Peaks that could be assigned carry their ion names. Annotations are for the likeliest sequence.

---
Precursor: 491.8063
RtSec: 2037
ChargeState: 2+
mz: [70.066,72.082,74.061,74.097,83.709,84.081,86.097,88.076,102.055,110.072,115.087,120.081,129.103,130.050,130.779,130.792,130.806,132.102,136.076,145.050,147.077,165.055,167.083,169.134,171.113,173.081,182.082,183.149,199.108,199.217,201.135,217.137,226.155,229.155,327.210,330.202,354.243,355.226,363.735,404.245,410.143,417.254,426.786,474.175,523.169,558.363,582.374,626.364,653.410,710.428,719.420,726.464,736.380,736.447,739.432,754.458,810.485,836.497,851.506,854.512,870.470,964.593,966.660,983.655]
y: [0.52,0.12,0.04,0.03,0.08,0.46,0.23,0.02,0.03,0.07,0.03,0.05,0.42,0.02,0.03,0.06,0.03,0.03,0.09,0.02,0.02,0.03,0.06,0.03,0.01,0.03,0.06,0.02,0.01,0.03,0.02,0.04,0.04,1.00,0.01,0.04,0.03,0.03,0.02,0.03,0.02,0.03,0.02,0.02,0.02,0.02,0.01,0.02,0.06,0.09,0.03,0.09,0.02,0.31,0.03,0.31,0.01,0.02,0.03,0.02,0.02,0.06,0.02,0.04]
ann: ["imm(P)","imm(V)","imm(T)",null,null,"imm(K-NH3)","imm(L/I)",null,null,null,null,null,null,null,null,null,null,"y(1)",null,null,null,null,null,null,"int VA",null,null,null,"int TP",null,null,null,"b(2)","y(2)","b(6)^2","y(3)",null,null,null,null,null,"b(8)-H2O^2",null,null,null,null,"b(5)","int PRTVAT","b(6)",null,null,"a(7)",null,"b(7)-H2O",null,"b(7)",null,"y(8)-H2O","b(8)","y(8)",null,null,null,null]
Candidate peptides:
1. KPRTVATPL	0.99
Modifications: none; Elemental formula: C44H79N13O12; Monoisotopic mass: 981.5971 Da; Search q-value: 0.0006; Organism: Homo sapiens; Measured neutral mass: 981.598 Da

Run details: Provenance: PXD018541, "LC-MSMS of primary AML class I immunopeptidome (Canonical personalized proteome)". Species sampled: Homo sapiens. Sample conditions: material: leukemic blasts; clinical group: acute myeloid leukemia; extract: MHC class I peptides. Sample preparation did not include digestion with a protease. Note that the instrument was Q Exactive HF.